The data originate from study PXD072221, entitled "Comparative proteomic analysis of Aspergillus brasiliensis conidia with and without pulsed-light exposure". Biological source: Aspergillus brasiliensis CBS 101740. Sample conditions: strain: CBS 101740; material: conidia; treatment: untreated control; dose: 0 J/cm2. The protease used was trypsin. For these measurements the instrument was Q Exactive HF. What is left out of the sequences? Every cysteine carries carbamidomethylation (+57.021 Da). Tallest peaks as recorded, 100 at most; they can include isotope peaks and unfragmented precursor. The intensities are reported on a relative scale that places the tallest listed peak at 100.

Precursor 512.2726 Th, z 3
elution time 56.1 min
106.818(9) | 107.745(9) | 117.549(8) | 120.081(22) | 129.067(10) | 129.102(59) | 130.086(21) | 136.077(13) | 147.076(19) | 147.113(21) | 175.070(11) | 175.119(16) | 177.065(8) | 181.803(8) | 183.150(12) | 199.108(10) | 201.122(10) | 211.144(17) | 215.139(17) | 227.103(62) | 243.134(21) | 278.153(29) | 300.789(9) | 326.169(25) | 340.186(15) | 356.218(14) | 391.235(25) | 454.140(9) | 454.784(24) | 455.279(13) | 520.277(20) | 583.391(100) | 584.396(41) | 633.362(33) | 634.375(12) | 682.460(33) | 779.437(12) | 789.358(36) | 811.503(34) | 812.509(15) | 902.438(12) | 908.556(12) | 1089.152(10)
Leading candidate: SSIKEDEILEIMK [near certain]
Chemical formula: C66H115N15O24S; Calculated monoisotopic mass: 1533.7960 Da; Precursor error: -0.0 ppm; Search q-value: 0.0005; Protein: Sulfite reductase [NADPH] subunit beta (ASPBRDRAFT_78793, A0A1L9U588)
Marked peaks:
129.102	y1-H2O
789.358	b7
633.362	y5
278.153	y2
391.235	y3
147.113	y1
130.086	y1-NH3
520.277	y4
147.076	a2
356.218	int(EIL)
902.438	b8
175.070	b2
Another precursor seems to contribute: LPEVPIVVR (2+), giving y1 175.119, b2 211.144, b3 340.186, y5 583.391, y6 682.460, y7 811.503, y8 908.556